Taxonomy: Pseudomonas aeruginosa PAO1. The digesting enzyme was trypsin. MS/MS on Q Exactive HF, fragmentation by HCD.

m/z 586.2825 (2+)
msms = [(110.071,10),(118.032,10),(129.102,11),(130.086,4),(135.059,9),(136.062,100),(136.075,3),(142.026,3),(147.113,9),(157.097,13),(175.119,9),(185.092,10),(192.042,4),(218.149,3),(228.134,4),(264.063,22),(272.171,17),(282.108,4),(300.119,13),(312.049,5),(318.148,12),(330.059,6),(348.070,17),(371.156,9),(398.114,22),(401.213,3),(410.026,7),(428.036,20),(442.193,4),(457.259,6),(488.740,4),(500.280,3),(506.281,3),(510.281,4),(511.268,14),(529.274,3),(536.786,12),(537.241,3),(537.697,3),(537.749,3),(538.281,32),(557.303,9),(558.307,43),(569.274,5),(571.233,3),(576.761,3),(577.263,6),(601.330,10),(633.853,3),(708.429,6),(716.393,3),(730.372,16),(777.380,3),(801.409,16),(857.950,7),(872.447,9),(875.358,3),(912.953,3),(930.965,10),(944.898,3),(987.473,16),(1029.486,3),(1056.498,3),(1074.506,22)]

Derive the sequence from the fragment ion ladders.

The precursor at m/z 586.2825 with charge 2+ has a neutral mass of 1170.550 Da.

y ions, from the C-terminus, starting at water plus a proton (19.018):
y1 175.119: +156.101 = R
y2 272.171: +97.052 = P
y3 401.213: +129.042 = E
y4 500.280: +99.067 = V
y5 601.330: +101.050 = T
y6 730.372: +129.042 = E
y7 801.409: +71.037 = A
y8 872.447: +71.038 = A
y9 987.473: +115.026 = D
y10 1074.506: +87.033 = S
MH+ exceeds the last y ion by 97.05, corresponding to P

b series, read from the N-terminus, starting from a proton (1.007):
b2 185.092: +184.085 = tentatively P + S, order unknown
b3 300.119: +115.027 = D
b4 371.156: +71.037 = A
b5 442.193: +71.037 = A
b6 571.233: +129.040 = E

Sequence matched: PSDAAETVEPR (theoretical mass 1170.552 Da).

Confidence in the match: 99%
Peak identities: 157.097: a(2), 175.119: y(1), 185.092: b(2), 272.171: y(2), 282.108: b(3)-H2O, 300.119: b(3), 371.156: b(4), 401.213: y(3), 442.193: b(5), 500.280: y(4), 571.233: b(6), 601.330: y(5), 730.372: y(6), 801.409: y(7), 872.447: y(8), 987.473: y(9), 1056.498: y(10)-H2O, 1074.506: y(10)